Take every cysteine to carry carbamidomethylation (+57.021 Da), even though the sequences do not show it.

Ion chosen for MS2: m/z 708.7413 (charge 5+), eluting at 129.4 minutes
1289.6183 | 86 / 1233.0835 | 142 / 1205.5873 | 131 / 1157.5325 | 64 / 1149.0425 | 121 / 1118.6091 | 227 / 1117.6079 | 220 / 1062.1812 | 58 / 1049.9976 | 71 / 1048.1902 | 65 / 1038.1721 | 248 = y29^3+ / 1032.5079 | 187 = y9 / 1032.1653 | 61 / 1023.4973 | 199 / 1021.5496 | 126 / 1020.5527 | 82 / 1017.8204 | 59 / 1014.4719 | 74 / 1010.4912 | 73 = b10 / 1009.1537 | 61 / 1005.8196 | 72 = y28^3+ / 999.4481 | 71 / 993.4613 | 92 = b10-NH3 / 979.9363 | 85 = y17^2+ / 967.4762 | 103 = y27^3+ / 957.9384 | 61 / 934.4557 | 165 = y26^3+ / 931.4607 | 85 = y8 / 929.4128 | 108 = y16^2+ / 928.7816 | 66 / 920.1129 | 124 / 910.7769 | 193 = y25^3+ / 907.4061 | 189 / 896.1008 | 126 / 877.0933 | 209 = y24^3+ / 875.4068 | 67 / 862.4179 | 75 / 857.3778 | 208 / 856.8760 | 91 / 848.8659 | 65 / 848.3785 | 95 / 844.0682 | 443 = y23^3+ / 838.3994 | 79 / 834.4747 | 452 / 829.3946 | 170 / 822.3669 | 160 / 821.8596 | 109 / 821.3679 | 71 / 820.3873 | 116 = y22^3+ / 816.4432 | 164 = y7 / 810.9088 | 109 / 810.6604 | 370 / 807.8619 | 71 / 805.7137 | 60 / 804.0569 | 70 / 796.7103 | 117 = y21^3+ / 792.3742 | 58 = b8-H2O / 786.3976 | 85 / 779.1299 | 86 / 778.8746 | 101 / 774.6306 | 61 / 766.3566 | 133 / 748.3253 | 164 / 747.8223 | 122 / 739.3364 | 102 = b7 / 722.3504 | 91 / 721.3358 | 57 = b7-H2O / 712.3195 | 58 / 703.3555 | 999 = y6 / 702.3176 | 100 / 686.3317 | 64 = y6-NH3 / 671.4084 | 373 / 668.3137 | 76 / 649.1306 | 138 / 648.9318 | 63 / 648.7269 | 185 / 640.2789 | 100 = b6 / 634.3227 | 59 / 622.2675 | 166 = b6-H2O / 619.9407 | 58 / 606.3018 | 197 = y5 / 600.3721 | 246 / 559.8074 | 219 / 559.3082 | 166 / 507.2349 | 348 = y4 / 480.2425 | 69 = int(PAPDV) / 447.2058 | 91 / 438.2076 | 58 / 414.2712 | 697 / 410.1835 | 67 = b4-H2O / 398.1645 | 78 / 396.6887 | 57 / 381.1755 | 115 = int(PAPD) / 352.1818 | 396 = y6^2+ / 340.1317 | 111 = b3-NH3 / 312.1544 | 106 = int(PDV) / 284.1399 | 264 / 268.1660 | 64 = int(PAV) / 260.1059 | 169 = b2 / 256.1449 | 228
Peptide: QMPAPDVATVAATSKLTPAVNENYTDIPVSNMR and a calcium ion in place of two protons (+37.947 Da), position not fixed by the fragments (probable, 90%)
Precursor neutral mass: 3538.670 Da

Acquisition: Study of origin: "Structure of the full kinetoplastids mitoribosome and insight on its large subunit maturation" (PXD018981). The study's record names Leishmania tarentolae and Trypanosoma cruzi cruzi. Digestion of the proteins employed trypsin. Mass spectrometer used: Q Exactive.